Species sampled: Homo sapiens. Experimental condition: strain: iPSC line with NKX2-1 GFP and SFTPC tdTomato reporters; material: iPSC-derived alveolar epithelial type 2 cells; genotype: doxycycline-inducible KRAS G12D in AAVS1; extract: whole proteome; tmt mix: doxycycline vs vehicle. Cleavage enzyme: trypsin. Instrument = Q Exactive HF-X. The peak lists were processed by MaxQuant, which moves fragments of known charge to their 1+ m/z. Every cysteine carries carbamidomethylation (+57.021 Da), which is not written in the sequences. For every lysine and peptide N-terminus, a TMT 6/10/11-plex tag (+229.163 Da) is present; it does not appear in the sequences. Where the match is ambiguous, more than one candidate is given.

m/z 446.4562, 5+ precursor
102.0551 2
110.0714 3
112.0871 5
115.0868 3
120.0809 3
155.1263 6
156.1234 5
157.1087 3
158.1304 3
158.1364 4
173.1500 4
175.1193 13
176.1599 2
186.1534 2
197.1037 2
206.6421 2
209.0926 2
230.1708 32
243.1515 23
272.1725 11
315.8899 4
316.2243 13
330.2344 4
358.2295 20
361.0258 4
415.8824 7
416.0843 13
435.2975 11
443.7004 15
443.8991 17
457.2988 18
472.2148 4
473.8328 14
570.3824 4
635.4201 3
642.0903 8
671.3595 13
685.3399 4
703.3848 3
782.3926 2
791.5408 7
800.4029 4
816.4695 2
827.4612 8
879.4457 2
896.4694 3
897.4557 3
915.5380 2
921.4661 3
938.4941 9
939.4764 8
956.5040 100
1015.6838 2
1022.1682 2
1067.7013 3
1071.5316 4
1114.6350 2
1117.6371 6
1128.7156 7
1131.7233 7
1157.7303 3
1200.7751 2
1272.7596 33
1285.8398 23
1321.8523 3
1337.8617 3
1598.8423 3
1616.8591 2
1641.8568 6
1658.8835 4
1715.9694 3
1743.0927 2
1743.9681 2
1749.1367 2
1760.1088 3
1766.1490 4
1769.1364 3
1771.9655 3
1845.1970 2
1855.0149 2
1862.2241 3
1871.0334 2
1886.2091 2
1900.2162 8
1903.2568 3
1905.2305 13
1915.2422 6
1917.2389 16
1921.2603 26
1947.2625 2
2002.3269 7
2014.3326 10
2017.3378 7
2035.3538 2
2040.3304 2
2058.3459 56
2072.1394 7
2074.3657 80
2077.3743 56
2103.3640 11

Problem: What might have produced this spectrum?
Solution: QVITKEDERGEGRPR - almost certain

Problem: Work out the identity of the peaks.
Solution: 102.0551 imm E, 112.0871 imm R-NH3, 157.1087 y(1)-H2O, 175.1193 y(1), 230.1708 intact tag, 243.1515 y(4)++, 272.1725 y(2), 330.2344 a(1), 358.2295 b(1), 457.2988 b(2), 472.2148 int(ERGE), 570.3824 b(3), 671.3595 y(6), 703.3848 int(TKED), 827.4612 y(7), 938.4941 y(8)-H2O, 939.4764 y(8)-NH3, 956.5040 y(8), 1071.5316 y(9), 1114.6350 parent++, 1157.7303 b(6), 1272.7596 b(7), 1641.8568 y(12)-NH3, 1658.8835 y(12), 1715.9694 a(11), 1743.9681 b(11), 1771.9655 y(13), 1871.0334 y(14)

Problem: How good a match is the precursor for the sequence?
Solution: Taking 446.4561 as the calculated m/z, the error equals +0.3 ppm.

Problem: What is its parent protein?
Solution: Calmodulin-regulated spectrin-associated protein 1 (CAMSAP1, Q5T5Y3), residues 607 to 621.

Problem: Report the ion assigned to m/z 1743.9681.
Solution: Peak at m/z 1743.9681, assigned b(11): the first 11 residues (QVITKEDERGE), charge 1+.

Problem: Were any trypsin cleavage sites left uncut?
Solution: The sequence shows 2: after K5 and R9.